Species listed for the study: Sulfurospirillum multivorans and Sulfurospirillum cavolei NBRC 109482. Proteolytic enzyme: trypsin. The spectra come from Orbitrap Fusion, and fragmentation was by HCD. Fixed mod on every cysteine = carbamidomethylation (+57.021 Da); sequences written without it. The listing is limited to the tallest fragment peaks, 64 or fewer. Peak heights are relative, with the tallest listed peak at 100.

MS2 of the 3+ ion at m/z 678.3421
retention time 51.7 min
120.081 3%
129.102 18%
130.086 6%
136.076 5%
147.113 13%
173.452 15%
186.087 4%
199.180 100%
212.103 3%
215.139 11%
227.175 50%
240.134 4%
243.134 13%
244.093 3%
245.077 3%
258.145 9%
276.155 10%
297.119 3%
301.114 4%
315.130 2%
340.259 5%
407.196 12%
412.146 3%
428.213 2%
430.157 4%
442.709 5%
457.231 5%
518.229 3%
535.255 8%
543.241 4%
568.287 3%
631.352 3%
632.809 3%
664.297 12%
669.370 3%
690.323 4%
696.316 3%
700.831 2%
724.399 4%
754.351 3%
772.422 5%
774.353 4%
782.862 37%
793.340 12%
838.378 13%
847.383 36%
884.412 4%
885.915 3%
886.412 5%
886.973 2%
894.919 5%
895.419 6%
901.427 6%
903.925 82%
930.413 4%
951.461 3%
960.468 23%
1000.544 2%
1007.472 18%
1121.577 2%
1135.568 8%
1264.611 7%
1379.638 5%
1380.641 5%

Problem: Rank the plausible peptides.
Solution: ILLEGQDEKTLEEQMEK (99%)

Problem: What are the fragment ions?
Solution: y1-H2O 129.102, y1-NH3 130.086, y1 147.113, int(GQ) 186.087, a2 199.180, int(TL) 215.139, b2 227.175, int(LE) 243.134, int(QD) 244.093, int(DE) 245.077, y2-H2O 258.145, y2 276.155, int(EGQ-H2O) 297.119, int(GQD) 301.114, int(EGQ) 315.130, b3 340.259, y3 407.196, int(LEGQ) 428.213, int(EGQD) 430.157, y4-NH3 518.229, y4 535.255, y9^2 568.287, y10^2 632.809, y5 664.297, y11^2 690.323, y12^2 754.351, y13-NH3^2 774.353, y13^2 782.862, y6 793.340, y14-H2O^2 838.378, y14^2 847.383, y15-H2O^2 894.919, y15-NH3^2 895.419, y15^2 903.925, y16-H2O^2 951.461, y16^2 960.468, y8 1007.472, y9 1135.568, y10 1264.611, y11 1379.638, y11+i 1380.641

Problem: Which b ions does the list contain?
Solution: b2 and b3.

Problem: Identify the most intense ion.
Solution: It is a2 at m/z 199.180: the first 2 residues (IL), charge 1+, minus CO.

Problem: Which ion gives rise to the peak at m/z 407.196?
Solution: The ion y3 accounts for m/z 407.196: the last 3 residues (MEK), charge 1+.

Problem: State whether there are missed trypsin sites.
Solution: Missed cleavages: 1; C-terminal to K9.